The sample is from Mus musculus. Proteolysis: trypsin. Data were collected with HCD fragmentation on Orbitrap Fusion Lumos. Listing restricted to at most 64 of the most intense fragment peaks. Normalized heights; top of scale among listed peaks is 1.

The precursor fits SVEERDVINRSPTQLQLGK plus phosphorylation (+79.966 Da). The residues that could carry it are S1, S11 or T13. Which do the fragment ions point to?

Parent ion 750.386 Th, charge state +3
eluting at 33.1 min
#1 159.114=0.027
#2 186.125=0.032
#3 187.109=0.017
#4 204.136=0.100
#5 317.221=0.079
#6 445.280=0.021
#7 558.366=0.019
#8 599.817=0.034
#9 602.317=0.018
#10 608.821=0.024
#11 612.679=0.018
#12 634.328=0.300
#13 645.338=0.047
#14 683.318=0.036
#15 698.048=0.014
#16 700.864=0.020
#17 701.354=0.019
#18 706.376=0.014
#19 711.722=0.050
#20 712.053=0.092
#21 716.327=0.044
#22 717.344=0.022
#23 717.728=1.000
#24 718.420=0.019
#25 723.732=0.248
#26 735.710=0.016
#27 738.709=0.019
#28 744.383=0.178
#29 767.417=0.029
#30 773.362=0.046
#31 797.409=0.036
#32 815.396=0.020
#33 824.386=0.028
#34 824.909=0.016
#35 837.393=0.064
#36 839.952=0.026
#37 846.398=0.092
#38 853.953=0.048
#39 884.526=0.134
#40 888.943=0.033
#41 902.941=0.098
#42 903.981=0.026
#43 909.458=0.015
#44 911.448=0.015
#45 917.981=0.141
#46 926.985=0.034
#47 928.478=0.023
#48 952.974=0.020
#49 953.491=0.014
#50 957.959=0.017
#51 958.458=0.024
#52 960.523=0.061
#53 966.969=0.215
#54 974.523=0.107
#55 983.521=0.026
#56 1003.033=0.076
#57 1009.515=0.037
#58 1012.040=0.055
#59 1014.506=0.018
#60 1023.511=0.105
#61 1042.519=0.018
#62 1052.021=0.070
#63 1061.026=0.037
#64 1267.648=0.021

It is on S11, making the peptide SVEERDVINRS[Phospho]PTQLQLGK. b11(2+) at 683.318 and y8 at 884.526 can be explained by S11 but not by T13. With the modification on S11 there is a fit to b10(2+) at 599.817, b6 at 716.327 and y13(2+) at 767.417; with it on S1 there is not.

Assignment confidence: confident
Fragment assignments: 204.136 [y2], 317.221 [y3], 159.114 [y3(2+)], 445.280 [y4], 558.366 [y5], 884.526 [y8], 767.417 [y13(2+)], 645.338 [y16(3+)], 187.109 [b2], 716.327 [b6], 815.396 [b7], 928.478 [b8], 1042.519 [b9], 599.817 [b10(2+)], 683.318 [b11(2+)], 846.398 [b14(2+)], 902.941 [b15(2+)], 966.969 [b16(2+)], 1023.511 [b17(2+)], 1052.021 [b18(2+)], 186.125 [y2-18], 911.448 [b8-17], 1267.648 [b11-98], 634.328 [b11-98(2+)], 773.362 [b13-18(2+)], 797.409 [b14-98(2+)], 837.393 [b14-18(2+)], 853.953 [b15-98(2+)], 917.981 [b16-98(2+)], 957.959 [b16-18(2+)], 958.458 [b16-17(2+)], 974.523 [b17-98(2+)], 1014.506 [b17-18(2+)], 1003.033 [b18-98(2+)], 717.728 [precursor-98(3+)], 744.383 [precursor-18(3+)]